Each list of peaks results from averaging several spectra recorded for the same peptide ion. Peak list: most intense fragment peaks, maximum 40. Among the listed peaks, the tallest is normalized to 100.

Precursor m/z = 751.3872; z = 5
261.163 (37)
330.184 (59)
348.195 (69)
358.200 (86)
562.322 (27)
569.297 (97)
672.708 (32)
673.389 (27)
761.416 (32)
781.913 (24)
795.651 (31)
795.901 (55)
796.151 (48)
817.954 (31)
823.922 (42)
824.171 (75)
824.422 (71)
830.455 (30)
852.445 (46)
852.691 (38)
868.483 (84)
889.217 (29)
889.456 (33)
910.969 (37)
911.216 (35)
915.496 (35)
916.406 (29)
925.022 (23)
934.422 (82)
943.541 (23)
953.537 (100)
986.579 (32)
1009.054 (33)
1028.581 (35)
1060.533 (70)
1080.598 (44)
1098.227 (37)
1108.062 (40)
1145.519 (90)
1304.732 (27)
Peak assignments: y27+++ at 1060.533, b3 at 348.195, b3-H2O at 330.184, y18++ at 1108.062, y28+++ at 1098.227, y8 at 986.579, b14-NH3++ at 761.416, y9++ at 562.322, y13++ at 781.913
Top candidate: ISFLIDADGKIEHVFDDFKTSNHHDVVLNWLK
Estimated probability: 90%
Mods: none
Molecular formula: C173H258N44O50
Monoisotopic mass: 3751.8998 Da
Backbone bonds with an ion: 7 of 31
Protein match: Peroxiredoxin Bcp (bcp, P0AE52)
Position in protein: 122-153
Species: Escherichia coli

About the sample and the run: The material is from Escherichia coli. Fragmentation by HCD.